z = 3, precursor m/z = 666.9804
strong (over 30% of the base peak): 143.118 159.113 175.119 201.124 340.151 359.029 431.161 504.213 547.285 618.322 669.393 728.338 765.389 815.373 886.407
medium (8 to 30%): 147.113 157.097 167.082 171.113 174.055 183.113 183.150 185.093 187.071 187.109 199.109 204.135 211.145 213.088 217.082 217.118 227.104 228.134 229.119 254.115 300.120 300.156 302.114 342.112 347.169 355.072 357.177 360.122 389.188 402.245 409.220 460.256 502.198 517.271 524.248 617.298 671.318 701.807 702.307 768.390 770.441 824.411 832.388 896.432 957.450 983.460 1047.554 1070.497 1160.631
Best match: DIQM[Oxidation]IQSPSSMFASLGDR, 0.99
Modifications: oxidation on M4
Elemental formula: C83H135N23O30S2
Monoisotopic mass: 1997.9187 Da
Explained intensity: 33%
Cleavages seen: 14 of 17
Observed mass: 1997.919 Da
Cleavage: one end was not made by the enzyme
Annotation: 175.119 y1; 347.169 y3; 460.256 y4; 547.285 y5; 618.322 y6; 765.389 y7; 896.432 y8; 983.460 y9; 1070.497 y10; 229.119 b2; 357.177 b3; 504.213 b4; 617.298 b5; 832.388 b7; 340.151 b3-NH3; 768.390 b7-CH4SO; 201.124 a2; 389.188 int IQM[Oxidation]

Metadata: Protease used: trypsin. Precursors were fragmented using HCD; instrument: Q Exactive HF.